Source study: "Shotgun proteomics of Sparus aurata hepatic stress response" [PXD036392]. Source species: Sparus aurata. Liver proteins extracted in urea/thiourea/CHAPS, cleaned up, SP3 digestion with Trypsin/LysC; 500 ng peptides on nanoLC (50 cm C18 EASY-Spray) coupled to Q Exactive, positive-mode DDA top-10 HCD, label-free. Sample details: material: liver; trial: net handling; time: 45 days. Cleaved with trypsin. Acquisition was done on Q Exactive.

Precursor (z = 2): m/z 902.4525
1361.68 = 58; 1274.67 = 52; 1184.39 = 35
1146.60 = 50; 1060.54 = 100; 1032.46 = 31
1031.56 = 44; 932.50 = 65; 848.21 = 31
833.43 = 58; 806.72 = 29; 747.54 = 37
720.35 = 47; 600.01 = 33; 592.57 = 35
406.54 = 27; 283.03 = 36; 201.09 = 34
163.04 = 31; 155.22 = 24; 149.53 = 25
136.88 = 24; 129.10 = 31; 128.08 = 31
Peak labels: 932.50 (y8), 833.43 (y7), 1361.68 (y13), 1274.67 (y12), 1146.60 (y10), 720.35 (y6), 1031.56 (y9)
Peptide: ELAESGADVVINC(+57.02)TGIR - 90%
Modified residues: carbamidomethylation on C13; Chemical formula: C74H126N22O28S; Calculated monoisotopic mass: 1802.8833 Da; Mass error: +4.0 ppm; Cleavages seen: 7 of 16; Protein: D-amino-acid oxidase (DAO, A0A671X9M5); Location: 180-196; Taxon: Sparus aurata; Precursor neutral mass: 1802.890 Da; Order not shown by the fragments: E1-E4, G6-A7, N12-R17